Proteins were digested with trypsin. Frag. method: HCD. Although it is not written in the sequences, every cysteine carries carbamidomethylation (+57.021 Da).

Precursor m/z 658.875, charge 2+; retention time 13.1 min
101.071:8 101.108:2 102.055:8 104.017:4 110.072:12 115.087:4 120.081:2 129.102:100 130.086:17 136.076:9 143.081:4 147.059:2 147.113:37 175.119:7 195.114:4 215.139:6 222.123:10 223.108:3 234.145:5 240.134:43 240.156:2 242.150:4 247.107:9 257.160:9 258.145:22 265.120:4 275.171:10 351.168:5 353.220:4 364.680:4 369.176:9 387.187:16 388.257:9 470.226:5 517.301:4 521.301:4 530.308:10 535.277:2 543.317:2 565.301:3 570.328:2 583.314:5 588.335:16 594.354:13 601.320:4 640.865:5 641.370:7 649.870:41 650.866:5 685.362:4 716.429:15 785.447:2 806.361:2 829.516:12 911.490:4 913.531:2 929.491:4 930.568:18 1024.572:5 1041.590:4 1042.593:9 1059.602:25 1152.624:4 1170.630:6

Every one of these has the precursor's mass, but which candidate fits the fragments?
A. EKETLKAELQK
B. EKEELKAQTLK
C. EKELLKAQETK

A, sequence EKETLKAELQK. Matched b and y ion counts: 16 for A, 8 for B and 8 for C.

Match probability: 0.99
Interpreted peaks:
y1 +K: 147.113
y2 +Q: 275.171
y3 +L: 388.257
y4 +E: 517.301
y5 +A: 588.335
y6 +K: 716.429
y7 +L: 829.516
y8 +T: 930.568
y9 +E: 1059.602
y9²⁺: 530.308
y10²⁺ +K: 594.354
b2 +EK: 258.145
b3 +E: 387.187
b5 +TL: 601.320
b8 +KAE: 929.491
b10 +LQ: 1170.630
y1-H2O: 129.102
y1-NH3: 130.086
y2-H2O: 257.160
y5-H2O: 570.328
y8-NH3: 913.531
y9-H2O: 1041.590
y9-H2O²⁺: 521.301
b2-H2O: 240.134
b3-H2O: 369.176
b4-H2O: 470.226
b5-H2O: 583.314
b8-H2O: 911.490
b9-H2O: 1024.572
b10-H2O: 1152.624
a1: 102.055
prec-H2O²⁺: 649.870
internal-TL: 215.139
internal-LQ: 242.150
imm. Q: 101.071
imm. K: 101.108